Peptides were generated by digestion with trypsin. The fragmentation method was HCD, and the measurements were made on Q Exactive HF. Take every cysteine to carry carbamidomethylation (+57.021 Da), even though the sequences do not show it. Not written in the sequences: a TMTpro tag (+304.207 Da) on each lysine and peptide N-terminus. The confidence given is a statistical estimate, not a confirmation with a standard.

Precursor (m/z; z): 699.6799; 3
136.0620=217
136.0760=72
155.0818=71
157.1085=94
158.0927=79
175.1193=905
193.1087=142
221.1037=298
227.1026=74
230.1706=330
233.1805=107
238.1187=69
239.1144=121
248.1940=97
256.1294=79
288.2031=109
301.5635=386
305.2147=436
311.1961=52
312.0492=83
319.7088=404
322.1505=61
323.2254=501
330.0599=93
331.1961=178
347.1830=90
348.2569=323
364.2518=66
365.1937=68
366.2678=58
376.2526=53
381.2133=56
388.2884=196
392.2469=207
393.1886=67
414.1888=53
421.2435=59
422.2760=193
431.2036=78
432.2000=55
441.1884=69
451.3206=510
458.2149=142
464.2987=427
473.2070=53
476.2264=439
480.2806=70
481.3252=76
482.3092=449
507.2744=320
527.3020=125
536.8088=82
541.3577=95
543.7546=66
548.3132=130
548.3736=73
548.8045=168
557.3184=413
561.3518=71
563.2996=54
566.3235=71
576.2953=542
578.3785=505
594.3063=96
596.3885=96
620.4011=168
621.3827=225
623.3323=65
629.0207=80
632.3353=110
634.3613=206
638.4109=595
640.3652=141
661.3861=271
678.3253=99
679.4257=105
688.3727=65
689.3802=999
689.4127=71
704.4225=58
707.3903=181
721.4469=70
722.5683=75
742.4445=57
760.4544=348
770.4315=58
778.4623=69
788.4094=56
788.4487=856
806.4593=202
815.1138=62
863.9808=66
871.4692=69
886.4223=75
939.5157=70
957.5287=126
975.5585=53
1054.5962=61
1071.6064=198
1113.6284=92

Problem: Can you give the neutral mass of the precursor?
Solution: 2096.018 Da [(m/z − 1.00728) × 3].

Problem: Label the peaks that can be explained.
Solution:
y1 175.1193
y4 541.3577
y5 638.4109
y5++ 319.7088
b1 392.2469
b2 507.2744
b5 886.4223
y1-H2O 157.1085
y1-NH3 158.0927
y5-NH3 621.3827
y5-NH3++ 311.1961
y6-H3PO4 721.4469
y8-H3PO4++ 480.2806
y10-H3PO4 1113.6284
y10-H3PO4++ 557.3184
b3-H3PO4 576.2953
b4-H3PO4 689.3802
b5-H3PO4 788.4487
a1 364.2518
int PGT-H2O 238.1187
int PGT 256.1294
int PGTH 393.1886
int PPIR 464.2987
tag ion 305.2147

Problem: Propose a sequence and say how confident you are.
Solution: SDS[Phospho]LVPGTHT[Phospho]PPIRR (high, 85%); SDS[Phospho]LVPGT[Phospho]HTPPIRR (very low, 10%)

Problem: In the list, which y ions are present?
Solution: y1, y4 and y5.

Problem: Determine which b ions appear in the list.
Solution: b1, b2 and b5.